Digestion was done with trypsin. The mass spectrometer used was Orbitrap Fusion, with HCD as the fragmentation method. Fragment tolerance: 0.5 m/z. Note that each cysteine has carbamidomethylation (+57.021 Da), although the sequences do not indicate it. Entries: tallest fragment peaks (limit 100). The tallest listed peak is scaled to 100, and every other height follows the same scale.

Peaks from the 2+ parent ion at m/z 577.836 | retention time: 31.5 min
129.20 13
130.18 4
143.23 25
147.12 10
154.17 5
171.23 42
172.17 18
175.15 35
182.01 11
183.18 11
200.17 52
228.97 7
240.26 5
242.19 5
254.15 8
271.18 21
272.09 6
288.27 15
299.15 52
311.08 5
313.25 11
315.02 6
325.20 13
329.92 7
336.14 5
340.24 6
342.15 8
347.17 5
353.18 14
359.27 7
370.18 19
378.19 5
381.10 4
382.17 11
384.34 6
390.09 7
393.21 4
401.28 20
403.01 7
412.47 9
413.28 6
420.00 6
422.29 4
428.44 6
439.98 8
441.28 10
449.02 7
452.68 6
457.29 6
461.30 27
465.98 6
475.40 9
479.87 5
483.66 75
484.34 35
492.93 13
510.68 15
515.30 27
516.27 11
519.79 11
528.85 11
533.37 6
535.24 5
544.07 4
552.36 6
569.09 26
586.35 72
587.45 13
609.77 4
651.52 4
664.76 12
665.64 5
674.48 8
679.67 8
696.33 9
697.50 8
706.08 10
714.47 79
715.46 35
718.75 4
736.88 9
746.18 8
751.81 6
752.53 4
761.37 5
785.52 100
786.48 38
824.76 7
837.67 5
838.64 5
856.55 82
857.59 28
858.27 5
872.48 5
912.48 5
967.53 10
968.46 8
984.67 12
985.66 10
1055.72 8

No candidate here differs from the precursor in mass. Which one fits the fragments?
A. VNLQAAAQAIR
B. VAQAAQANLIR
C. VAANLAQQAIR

Selected: B, VAQAAQANLIR. Matches (b and y ions) = 5 for A, 18 for B and 9 for C.

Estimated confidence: 0.99
Peak labels: 143.23 (a2); 171.23 (b2); 175.15 (y1); 271.18 (a3 or y2-NH3); 288.27 (y2); 299.15 (b3); 342.15 (a4); 353.18 (b4-NH3); 370.18 (b4); 393.21 (y7^2); 401.28 (y3); 441.28 (b5); 492.93 (y9^2); 515.30 (y4); 516.27 (y4 isotope); 552.36 (b6-NH3); 569.09 (parent-H2O^2); 586.35 (y5); 587.45 (y5 isotope); 714.47 (y6); 715.46 (y6 isotope); 785.52 (y7); 786.48 (y7 isotope); 856.55 (y8); 857.59 (y8 isotope); 967.53 (y9-NH3); 984.67 (y9); 1055.72 (y10)